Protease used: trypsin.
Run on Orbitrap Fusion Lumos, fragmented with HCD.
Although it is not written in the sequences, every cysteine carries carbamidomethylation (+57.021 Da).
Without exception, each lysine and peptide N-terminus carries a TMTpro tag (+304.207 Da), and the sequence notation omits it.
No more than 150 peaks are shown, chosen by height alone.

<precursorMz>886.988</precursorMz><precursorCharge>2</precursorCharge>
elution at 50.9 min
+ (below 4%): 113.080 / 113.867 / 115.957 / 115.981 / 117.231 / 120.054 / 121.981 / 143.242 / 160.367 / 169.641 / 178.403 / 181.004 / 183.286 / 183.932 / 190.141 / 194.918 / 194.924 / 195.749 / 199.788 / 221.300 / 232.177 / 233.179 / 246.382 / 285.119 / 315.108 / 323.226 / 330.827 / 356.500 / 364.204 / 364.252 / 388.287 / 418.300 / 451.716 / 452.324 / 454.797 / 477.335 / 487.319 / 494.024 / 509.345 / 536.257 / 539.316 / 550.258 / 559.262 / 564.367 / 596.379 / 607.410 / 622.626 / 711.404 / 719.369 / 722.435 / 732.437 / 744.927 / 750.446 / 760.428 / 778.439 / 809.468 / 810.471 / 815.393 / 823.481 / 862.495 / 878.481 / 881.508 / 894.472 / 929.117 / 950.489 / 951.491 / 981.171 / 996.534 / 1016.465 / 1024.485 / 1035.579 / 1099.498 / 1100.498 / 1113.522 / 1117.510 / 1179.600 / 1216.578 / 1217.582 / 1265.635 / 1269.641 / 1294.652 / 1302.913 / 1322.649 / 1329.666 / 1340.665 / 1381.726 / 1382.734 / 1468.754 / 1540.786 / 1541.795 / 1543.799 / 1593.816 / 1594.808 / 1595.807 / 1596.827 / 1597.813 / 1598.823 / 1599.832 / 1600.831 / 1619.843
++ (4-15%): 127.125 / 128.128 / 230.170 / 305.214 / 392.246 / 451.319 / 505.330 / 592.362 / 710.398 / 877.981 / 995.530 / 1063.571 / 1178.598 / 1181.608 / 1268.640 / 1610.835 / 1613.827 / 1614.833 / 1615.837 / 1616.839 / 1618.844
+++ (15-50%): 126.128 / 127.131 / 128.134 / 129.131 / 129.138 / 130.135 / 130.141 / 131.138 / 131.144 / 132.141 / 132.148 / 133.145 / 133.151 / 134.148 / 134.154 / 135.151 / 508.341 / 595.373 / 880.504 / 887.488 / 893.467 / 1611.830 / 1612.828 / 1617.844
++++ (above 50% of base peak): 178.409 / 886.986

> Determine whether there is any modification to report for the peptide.
Modifications to report: none.

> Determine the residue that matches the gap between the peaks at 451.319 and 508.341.
The match is glycine (G): gap 57.022, residue mass 57.021.

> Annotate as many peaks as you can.
126.128  reporter ion
127.125  reporter ion
127.131  reporter ion
128.128  reporter ion
128.134  reporter ion
129.131  reporter ion
129.138  reporter ion
130.135  reporter ion
130.141  reporter ion
131.138  reporter ion
131.144  reporter ion
132.141  reporter ion
132.148  reporter ion
133.145  reporter ion
133.151  reporter ion
134.148  reporter ion
134.154  reporter ion
135.151  reporter ion
305.214  tag ion
364.252  a1+
392.246  b1+
451.319  y1+
452.324  y1+ iso1
477.335  a2+
487.319  b2-H2O+
505.330  b2+
508.341  y2+
509.345  y2+ iso1
564.367  a3+
592.362  b3+
595.373  y3+
596.379  y3+ iso1
710.398  y4+
711.404  y4+ iso1
750.446  a4+
760.428  b4-H2O+
778.439  b4+
823.481  y5+
862.495  y6-H2O+
877.981  prec-H2O++
878.481  prec-H2O++ iso1
880.504  y6+
881.508  y6+ iso1
886.986  prec++
887.488  prec++ iso1
893.467  b5+
894.472  b5+ iso1
950.489  b6+
951.491  b6+ iso1
995.530  y7+
996.534  y7+ iso1
1035.579  a7+
1063.571  b7+
1178.598  b8+
1179.600  b8+ iso1
1181.608  y8+
1265.635  b9+
1268.640  y9+
1269.641  y9+ iso1
1294.652  a10+
1322.649  b10+
1381.726  y10+
1382.734  y10+ iso1

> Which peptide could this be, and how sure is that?
SISWDGLDSGK
P(correct): 99%

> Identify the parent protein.
Phosphatidylethanolamine-binding protein 1 (PEBP1, P30086), residues 52 to 62.

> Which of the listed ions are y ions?
y1, y2, y3, y4, y5, y6, y7, y8, y9 and y10.

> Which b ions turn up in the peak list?
b1, b2, b3, b4, b5, b6, b7, b8, b9 and b10.

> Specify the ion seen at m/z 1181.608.
The peak at m/z 1181.608 comes from y8+, that is, the last 8 residues (WDGLDSGK), charge 1+.